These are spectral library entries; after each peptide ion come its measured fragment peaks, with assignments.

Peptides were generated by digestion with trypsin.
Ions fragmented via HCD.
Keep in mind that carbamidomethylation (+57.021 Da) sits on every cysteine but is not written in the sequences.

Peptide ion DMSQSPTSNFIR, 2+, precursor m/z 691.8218
101.071 19 <imm(Q)>
104.053 13 <imm(M)>
105.066 42
110.071 37
120.081 49 <imm(F)>
129.102 67
130.086 12
136.076 39
147.112 18
159.092 19
169.133 14
170.092 14
171.076 223 <internal TS-H2O>
175.119 103 <y1>
181.060 34
189.087 13 <internal TS>
198.087 53 <internal SQ-H2O>
199.071 55
216.098 190 <internal SQ>
217.082 12
219.080 399 <a2>
229.064 20 <b2-H2O>
247.075 240 <b2>
268.093 34
285.119 46 <internal SQS-H2O>
286.103 37
288.202 37 <y2>
303.130 73 <internal SQS>
303.682 29
316.097 71 <b3-H2O>
333.123 43
334.107 56 <b3>
354.140 12
417.727 63 <y7²⁺>
435.272 37 <y3>
444.154 35 <b4-H2O>
452.237 64 <y8-H2O²⁺>
516.266 52 <y9-H2O²⁺>
531.187 14 <b5-H2O>
532.291 13 <y4-NH3>
542.264 14
547.251 12 <internal PTSNF>
549.197 44 <b5>
549.314 48 <y4>
636.347 78 <y5>
645.319 39
737.393 66 <y6>
759.955 17
816.435 36 <y7-H2O>
817.427 45 <y7-NH3>
834.446 999 <y7>
835.359 17
866.459 13
874.095 13
891.468 12
903.472 29 <y8-H2O>
904.462 17
921.478 618 <y8>
1032.512 56 <y9-NH3>
1049.535 95 <y9>
1101.534 16
1118.557 14 <y10-H2O>
1119.549 33 <y10-NH3>
1136.569 168 <y10>
Confidence: 99%